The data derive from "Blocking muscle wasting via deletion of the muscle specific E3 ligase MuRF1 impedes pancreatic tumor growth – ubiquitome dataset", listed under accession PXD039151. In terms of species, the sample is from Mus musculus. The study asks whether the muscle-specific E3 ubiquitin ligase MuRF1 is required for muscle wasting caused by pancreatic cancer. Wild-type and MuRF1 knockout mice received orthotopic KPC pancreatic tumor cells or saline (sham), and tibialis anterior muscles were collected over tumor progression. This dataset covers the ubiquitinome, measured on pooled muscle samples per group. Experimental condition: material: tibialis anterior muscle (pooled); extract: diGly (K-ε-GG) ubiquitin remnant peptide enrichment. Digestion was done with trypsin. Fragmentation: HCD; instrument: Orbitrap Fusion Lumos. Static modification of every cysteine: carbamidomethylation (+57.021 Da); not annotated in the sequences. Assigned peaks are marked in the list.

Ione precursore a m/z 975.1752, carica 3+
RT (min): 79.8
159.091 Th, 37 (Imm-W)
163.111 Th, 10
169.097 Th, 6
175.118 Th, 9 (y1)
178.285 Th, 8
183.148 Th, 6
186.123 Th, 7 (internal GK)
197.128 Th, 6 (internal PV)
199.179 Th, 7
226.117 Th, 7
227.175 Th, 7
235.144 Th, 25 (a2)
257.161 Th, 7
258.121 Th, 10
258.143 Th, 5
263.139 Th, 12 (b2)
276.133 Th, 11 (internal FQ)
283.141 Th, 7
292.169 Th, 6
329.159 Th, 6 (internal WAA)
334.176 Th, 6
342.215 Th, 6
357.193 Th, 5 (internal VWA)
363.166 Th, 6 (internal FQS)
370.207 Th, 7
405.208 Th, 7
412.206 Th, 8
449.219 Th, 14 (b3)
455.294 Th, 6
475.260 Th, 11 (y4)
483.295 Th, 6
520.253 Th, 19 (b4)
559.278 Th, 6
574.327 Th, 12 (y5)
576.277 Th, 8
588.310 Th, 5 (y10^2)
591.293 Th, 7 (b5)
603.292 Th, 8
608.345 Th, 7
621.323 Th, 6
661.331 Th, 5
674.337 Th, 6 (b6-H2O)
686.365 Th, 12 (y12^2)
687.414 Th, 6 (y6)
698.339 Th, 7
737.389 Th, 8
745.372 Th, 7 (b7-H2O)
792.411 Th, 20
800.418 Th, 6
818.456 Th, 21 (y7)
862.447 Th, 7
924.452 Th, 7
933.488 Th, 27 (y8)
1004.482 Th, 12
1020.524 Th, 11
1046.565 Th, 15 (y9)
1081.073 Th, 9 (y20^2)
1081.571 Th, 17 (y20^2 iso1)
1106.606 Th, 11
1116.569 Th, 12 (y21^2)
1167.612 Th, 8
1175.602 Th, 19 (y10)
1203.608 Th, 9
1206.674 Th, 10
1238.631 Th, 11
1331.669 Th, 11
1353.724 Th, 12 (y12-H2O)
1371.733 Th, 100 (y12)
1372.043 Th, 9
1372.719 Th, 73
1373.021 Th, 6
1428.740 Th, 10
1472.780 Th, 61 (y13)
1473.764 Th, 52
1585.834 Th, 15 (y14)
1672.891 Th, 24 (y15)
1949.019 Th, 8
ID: YVWAATAGGVFQSITPVEIDMIVGKDR
Reliability: 0.99
Precursor mass error: +3.0 ppm
Taxon: Mus musculus